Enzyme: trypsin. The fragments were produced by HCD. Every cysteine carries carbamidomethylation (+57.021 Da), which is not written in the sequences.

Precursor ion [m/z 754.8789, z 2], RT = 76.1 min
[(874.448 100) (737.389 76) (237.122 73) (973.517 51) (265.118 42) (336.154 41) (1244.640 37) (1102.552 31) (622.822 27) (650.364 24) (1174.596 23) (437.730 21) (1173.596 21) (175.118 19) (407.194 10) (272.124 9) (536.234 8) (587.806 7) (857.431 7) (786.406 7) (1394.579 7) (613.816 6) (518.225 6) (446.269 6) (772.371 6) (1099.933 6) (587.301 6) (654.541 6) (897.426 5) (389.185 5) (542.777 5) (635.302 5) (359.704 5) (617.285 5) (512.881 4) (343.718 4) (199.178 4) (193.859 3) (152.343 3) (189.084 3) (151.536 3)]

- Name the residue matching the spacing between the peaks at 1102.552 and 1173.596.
  gap=71.044; residue=alanine (A); residue mass=71.037

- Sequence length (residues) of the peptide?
  14 residues long.

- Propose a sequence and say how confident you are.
  * TYAAEVHSGFASLR	99%

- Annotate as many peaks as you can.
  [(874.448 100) [y8] (737.389 76) [y7] (237.122 73) [a2] (973.517 51) [y9] (265.118 42) [b2] (336.154 41) [b3] (1244.640 37) [y12] (1102.552 31) [y10] (622.822 27) [y12 2+] (650.364 24) [y6] (1174.596 23) [y11 isotope] (437.730 21) [y8 2+] (1173.596 21) [y11] (175.118 19) [y1] (407.194 10) [b4] (272.124 9) [int AAE] (536.234 8) [b5] (587.806 7) [y11 2+ isotope] (857.431 7) [y8-NH3] (786.406 7) [?] (1394.579 7) [?] (613.816 6) [y12-H2O 2+] (518.225 6) [b5-H2O] (446.269 6) [y4] (772.371 6) [b7] (1099.933 6) [?] (587.301 6) [y11 2+] (654.541 6) [?] (897.426 5) [?] (389.185 5) [b4-H2O] (542.777 5) [y10-H2O 2+] (635.302 5) [b6] (359.704 5) [?] (617.285 5) [b6-H2O] (512.881 4) [?] (343.718 4) [?] (199.178 4) [?] (193.859 3) [?] (152.343 3) [?] (189.084 3) [?] (151.536 3) [?]]